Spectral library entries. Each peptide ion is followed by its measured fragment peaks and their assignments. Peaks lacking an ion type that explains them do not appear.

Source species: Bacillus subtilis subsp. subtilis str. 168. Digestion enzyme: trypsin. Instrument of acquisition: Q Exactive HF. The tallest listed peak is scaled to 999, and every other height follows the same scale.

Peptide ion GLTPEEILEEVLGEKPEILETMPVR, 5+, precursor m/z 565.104
102.055	182	imm E
104.053	209	imm M
143.118	350	a2
169.134	30	internal PV-CO
171.113	253	b2
175.119	180	y1
185.165	35	internal VL-CO
186.124	219	y3++
187.071	20	internal GE
197.129	28	internal PV
199.108	38	internal TP
201.123	36	internal EV-CO
213.087	37	internal ET-H2O
213.160	20	internal VL
215.139	80	internal LT
226.155	33	internal KP
227.103	113	internal PE
227.175	21	internal IL
229.118	29	internal EV
231.098	26	internal ET
241.082	42	internal EE-H2O
243.134	110	y4-NH3++
251.644	40	y4++
259.092	91	internal EE
272.160	185	b3
274.187	66	y2
300.155	24	internal LGE
302.167	24	y5++
326.171	28	internal LET-H2O
340.150	28	internal EEV-H2O
340.187	60	internal PEI
344.181	23	internal LET
353.229	34	y3-H2O
354.214	79	y3-NH3
356.145	145	internal PEE
358.161	31	internal EEV
371.240	999	y3
372.177	42	internal EEI
414.226	24	y7-H2O++
423.230	19	y7++
428.250	24	internal LGEK
441.234	22	internal LTPE
457.193	27	internal TPEE
468.282	46	internal KPEI
469.230	62	internal PEEI
502.281	138	y4
582.314	45	internal PEEIL
592.822	27	y10++
603.328	245	y5
609.288	50	b6-H2O
627.299	69	b6
683.361	31	internal PEILET
711.357	27	internal PEEILE
714.361	39	y6-H2O
722.372	92	b7-H2O
732.371	168	y6
740.381	62	b7
740.896	60	y13-H2O++
749.901	102	y13++
797.438	22	y14-H2O++
797.939	27	y14-H2O++ 13C
806.443	74	y14++
835.456	23	b8-H2O
845.456	39	y7
855.977	26	y15++
1036.563	20	b19-H2O++
1093.542	32	b10-H2O
1111.552	27	b10
1166.625	23	y10-H2O
1184.634	67	y10
1192.608	21	b11-H2O
1210.622	22	b11
Confidence: confident, 99%